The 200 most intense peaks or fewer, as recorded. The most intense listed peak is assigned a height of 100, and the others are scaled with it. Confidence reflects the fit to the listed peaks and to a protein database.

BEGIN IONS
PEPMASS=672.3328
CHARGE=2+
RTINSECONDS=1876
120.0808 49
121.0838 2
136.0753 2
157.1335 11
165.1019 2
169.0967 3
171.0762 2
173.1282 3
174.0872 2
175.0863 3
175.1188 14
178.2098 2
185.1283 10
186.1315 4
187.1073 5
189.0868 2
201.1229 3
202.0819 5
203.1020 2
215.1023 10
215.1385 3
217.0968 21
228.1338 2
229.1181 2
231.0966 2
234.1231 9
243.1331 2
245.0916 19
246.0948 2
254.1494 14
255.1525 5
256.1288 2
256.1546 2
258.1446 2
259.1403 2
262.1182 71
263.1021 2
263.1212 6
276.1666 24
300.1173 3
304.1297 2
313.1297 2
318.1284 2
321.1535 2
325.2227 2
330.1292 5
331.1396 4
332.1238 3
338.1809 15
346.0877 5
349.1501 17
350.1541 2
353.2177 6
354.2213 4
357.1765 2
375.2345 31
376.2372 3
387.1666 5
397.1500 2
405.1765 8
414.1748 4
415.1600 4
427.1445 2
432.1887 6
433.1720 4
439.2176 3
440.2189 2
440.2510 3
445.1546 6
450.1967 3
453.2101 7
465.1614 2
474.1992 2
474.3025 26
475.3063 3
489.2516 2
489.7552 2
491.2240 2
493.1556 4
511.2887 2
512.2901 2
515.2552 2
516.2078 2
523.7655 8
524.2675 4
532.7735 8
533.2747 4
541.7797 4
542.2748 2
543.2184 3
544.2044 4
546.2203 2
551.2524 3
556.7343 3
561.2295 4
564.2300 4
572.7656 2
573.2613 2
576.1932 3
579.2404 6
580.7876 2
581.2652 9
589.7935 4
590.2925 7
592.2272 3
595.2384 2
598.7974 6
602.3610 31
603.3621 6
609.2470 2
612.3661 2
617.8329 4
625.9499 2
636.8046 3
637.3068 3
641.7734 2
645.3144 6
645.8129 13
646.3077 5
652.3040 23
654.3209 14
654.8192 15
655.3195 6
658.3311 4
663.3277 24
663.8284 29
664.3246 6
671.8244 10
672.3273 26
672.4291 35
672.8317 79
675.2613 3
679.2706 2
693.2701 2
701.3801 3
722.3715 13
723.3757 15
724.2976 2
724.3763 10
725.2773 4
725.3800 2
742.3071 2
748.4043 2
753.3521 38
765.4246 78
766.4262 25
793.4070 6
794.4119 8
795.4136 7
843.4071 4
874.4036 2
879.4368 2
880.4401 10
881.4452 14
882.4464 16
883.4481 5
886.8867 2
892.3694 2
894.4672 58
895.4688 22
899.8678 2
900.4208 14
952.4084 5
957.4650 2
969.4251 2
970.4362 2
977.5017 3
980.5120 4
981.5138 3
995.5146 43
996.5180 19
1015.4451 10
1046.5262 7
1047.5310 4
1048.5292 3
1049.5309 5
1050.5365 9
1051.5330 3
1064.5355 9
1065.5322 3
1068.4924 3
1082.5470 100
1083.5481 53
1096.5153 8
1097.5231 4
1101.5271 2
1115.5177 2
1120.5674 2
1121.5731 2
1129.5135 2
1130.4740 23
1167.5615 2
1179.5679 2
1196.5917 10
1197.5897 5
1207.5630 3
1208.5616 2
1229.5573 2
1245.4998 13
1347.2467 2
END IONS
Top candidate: FNSTEYQVVTR (prob. 0.99)
PTMs: none
Calculated monoisotopic mass: 1342.6517 Da
Measured neutral mass: 1342.651 Da
Peak labels: y1 175.1188; y2 276.1666; y3 375.2345; y4 474.3025; y5 602.3610; y6 765.4246; y7 894.4672; y8 995.5146; y9 1082.5470; y9 2+ 541.7797; y10 1196.5917; y10 2+ 598.7974; b2 262.1182; b3 349.1501; b4 450.1967; b5 579.2404; b6 742.3071; b8 969.4251; b9 1068.4924; y2-NH3 259.1403; y6-NH3 748.4043; y8-H2O 977.5017; y8-H2O 2+ 489.2516; y9-H2O 1064.5355; y9-H2O 2+ 532.7735; y10-NH3 1179.5679; y10-H2O 2+ 589.7935; b2-NH3 245.0916; b3-H2O 331.1396; b3-NH3 332.1238; b4-H2O 432.1887; b4-NH3 433.1720; b5-H2O 561.2295; b6-H2O 724.2976; b6-NH3 725.2773; b8-NH3 952.4084; a2 234.1231; a3 321.1535; prec-H2O 2+ 663.3277; internal ST-H2O 171.0762; internal VT-CO 173.1282; internal NS-CO 174.0872; internal ST 189.0868; internal VT 201.1229; internal NS 202.0819; internal TE-CO 203.1020; internal QV 228.1338; internal TE 231.0966; internal STE-H2O 300.1173; internal STE 318.1284; immonium F 120.0808; immonium Y 136.0753; immonium F isotope 121.0838; b2-NH3 isotope 246.0948; b2 isotope 263.1212; b3 isotope 350.1541; y3 isotope 376.2372; y4 isotope 475.3063; y8-H2O 2+ isotope 489.7552; y9-H2O 2+ isotope 533.2747; y5 isotope 603.3621; prec-H2O 2+ isotope 663.8284; prec-H2O 2+ 2nd isotope 664.3246; y6 isotope 766.4262; y7 isotope 895.4688; b8 isotope 970.4362; y8 isotope 996.5180; y9-H2O isotope 1065.5322; y9 isotope 1083.5481; y10 isotope 1197.5897
Apparently also in the isolation window: VDDDFTAQDYR/2 at m/z 672.79, with b2 215.1023; b3 330.1292; y2 338.1809; b4 445.1546; y3 453.2101; y4 581.2652; b5 592.2272; y5 652.3040; b6 693.2701; y6 753.3521; b8 892.3694; y7 900.4208; y8 1015.4451; y9 1130.4740; y10 1245.4998

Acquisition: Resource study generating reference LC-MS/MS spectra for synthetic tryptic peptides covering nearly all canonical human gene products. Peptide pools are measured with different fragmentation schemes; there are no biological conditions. Conditions of this sample: run type: standard. The spectra were recorded with HCD fragmentation. The peptides are synthetic standards.